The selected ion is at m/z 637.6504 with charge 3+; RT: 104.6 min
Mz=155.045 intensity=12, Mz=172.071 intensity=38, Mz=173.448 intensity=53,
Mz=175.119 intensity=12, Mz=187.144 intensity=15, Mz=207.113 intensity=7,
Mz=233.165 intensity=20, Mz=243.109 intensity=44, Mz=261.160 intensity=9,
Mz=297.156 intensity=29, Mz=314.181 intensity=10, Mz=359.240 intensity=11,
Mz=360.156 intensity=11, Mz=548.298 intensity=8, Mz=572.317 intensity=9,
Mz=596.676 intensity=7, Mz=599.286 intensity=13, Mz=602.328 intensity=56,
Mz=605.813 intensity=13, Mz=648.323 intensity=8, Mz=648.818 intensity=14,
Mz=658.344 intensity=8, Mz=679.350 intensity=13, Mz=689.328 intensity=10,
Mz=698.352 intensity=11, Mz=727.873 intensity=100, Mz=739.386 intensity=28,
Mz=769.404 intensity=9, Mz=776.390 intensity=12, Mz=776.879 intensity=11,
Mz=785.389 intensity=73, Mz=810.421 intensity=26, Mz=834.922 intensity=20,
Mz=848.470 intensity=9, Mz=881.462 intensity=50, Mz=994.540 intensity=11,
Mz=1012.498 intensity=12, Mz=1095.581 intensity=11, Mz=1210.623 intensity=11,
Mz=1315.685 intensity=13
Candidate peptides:
1) GNAVDPFDTLAAHGADAIR (very strong, 99%)
Modifications: none
Bonds covered: 14 of 18
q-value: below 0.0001
Assigned peaks:
* 155.045 = b2-NH3
* 172.071 = b2
* 175.119 = y1
* 243.109 = b3
* 359.240 = y3
* 360.156 = int(DPF)
* 548.298 = y11++
* 602.328 = y6
* 605.813 = y12++
* 679.350 = y13++
* 727.873 = y14++
* 739.386 = y7
* 776.390 = y15-H2O++
* 776.879 = y15-NH3++
* 785.389 = y15++
* 810.421 = y8
* 834.922 = y16++
* 881.462 = y9
* 994.540 = y10
* 1095.581 = y11
* 1210.623 = y12

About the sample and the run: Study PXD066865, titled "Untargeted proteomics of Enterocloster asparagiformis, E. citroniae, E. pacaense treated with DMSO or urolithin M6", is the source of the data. Sample conditions: material: cell lysate; treatment: vehicle (DMSO); time: 4 h. The proteins had been digested by trypsin. What were the spectra measured on? Orbitrap Fusion.